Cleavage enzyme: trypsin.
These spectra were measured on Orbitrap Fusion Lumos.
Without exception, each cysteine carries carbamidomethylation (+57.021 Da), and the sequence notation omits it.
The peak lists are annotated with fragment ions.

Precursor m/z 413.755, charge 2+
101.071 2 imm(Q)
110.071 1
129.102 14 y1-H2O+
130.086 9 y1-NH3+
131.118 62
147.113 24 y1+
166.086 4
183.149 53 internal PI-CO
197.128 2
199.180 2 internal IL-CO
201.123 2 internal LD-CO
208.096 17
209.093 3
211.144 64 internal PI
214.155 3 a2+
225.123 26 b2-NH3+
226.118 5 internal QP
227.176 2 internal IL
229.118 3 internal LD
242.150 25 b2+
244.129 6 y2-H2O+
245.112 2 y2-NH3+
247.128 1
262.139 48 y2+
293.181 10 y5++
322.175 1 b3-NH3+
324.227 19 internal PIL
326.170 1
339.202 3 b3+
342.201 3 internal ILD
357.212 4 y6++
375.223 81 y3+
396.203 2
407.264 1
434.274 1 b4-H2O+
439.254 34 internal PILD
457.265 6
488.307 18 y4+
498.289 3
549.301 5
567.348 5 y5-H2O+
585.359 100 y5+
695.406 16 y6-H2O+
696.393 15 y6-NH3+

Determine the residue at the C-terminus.
It is lysine (K).

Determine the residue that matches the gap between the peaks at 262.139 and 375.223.
The separation is 113.084, consistent with leucine or isoleucine (L/I) at residue mass 113.084.

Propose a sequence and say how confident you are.
IQPILDK (very strong, 99%)